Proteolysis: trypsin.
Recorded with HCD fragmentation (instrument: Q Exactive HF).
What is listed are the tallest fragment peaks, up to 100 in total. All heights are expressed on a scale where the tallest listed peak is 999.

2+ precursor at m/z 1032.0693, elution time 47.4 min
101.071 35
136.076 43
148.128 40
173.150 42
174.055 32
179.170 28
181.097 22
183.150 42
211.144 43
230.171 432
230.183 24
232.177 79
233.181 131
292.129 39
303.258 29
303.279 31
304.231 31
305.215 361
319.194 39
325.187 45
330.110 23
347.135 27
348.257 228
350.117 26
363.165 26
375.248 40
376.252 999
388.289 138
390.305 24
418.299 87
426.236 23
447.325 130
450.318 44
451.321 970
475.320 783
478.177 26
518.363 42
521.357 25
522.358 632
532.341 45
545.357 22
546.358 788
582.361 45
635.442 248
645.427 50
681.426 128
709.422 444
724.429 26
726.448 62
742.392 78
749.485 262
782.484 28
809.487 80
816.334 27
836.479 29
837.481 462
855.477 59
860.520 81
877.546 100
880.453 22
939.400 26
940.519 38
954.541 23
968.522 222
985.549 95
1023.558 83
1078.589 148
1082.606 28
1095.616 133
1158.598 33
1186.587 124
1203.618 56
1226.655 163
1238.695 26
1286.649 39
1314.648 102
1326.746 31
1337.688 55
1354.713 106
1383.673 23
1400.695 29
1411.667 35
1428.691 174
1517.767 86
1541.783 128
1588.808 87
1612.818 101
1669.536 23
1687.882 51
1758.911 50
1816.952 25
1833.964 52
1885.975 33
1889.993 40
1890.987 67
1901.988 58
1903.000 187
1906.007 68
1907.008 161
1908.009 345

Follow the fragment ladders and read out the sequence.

The precursor's neutral mass is 2062.124 Da, given m/z 1032.0693 and charge 2+.

The y series goes from the C-terminus, and its starting value is water plus a proton (19.018):
y1 451.321: +432.303 = K(+304.21)
y2 522.358: +71.037 = A
y3 635.442: +113.084 = L/I
y4 749.485: +114.043 = N
y5 877.546: +128.061 = Q
y(n) 1095.616: +218.070 = maybe A + M(+15.99), or M + S; order not shown
y(n) 1226.655: +131.039 = M
y(n) 1354.713: +128.058 = Q
y(n) 1517.767: +163.054 = Y
y(n) 1588.808: +71.041 = A
y(n) 1687.882: +99.074 = V
From: last y ion; to: whole peptide (MH+); difference: 375.25 = A with the terminal +304.21

The b ions, taken from the N-terminus, build up from a proton (1.007):
b1 376.252: +375.245 = A with the terminal +304.21
b2 475.320: +99.068 = V
b3 546.358: +71.038 = A
b4 709.422: +163.064 = Y
b5 837.481: +128.059 = Q
b6 968.522: +131.041 = M
b(n) 1186.587: +218.065 = maybe A + M(+15.99), or M + S; order not shown
b(n) 1314.648: +128.061 = Q
b(n) 1428.691: +114.043 = N
b(n) 1541.783: +113.092 = L/I
b(n) 1612.818: +71.035 = A
Delta mass, final b ion to full peptide (MH+ minus water): 432.30 = K(+304.21)

Partial sequence: (tmtpro)-AVAYQM[218.065]QNLAK(tmtpro). I and L are not distinguished.

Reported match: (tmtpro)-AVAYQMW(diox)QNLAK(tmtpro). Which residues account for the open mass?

Gap 218.065 -> W(diox) (218.069)
Total: 2062.117 Da calculated, 2062.124 Da from the precursor.

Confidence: 90%
Peak annotations:
451.321: y1
522.358: y2
635.442: y3
749.485: y4
877.546: y5
1095.616: y6
1226.655: y7
1354.713: y8
1517.767: y9
1588.808: y10
1687.882: y11
376.252: b1
475.320: b2
546.358: b3
709.422: b4
837.481: b5
968.522: b6
1186.587: b7
1314.648: b8
1428.691: b9
1541.783: b10
1612.818: b11
860.520: y5-NH3
1078.589: y6-NH3
1337.688: y8-NH3
1411.667: b9-NH3
348.257: a1
447.325: a2
518.363: a3
681.426: a4
809.487: a5
1158.598: a7
1286.649: a8
1400.695: a9
1023.558: precursor-NH3 2+
292.129: YQ internal
347.135: W(diox)Q internal
350.117: MW(diox) internal
363.165: AYQ internal
478.177: QMW(diox) internal
101.071: immonium Q
136.076: immonium Y
305.215: tag ion